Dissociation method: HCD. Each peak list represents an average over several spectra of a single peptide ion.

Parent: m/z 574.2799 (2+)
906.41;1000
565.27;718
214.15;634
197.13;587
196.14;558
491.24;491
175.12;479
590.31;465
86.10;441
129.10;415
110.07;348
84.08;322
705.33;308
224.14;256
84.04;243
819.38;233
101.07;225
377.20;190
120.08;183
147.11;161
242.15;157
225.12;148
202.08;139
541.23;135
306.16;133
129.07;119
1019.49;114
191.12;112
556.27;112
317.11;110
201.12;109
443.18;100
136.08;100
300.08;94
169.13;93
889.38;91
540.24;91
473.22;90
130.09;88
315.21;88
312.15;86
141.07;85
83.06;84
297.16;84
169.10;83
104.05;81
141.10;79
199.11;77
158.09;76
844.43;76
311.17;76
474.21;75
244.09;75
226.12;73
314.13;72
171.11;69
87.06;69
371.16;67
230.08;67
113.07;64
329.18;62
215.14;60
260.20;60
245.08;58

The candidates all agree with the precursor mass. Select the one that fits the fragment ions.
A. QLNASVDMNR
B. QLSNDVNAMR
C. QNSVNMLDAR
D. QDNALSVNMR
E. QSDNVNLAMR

B, that is, QLSNDVNAMR. Per candidate, the matched b and y ions number 4 for A, 11 for B, 2 for C, 4 for D and 4 for E.

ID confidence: 99%
Peak labels: [(906.41, "y8"), (565.27, "precursor-H2O^2+"), (214.15, "a2"), (491.24, "y4"), (175.12, "y1"), (590.31, "y5"), (86.10, "imm(L/I)"), (705.33, "y6"), (224.14, "b2-H2O"), (84.04, "imm(Q-NH3)"), (819.38, "y7"), (101.07, "a1"), (377.20, "y3"), (242.15, "b2"), (225.12, "b2-NH3"), (202.08, "internal SN"), (541.23, "b5-NH3"), (306.16, "y2"), (1019.49, "y9"), (317.11, "internal SND"), (201.12, "internal LS"), (889.38, "y8-NH3"), (540.24, "b5-H2O"), (473.22, "y4-H2O"), (312.15, "b3-NH3"), (104.05, "imm(M)"), (158.09, "y1-NH3"), (311.17, "b3-H2O"), (474.21, "y4-NH3"), (87.06, "imm(N)"), (230.08, "internal ND"), (329.18, "b3")]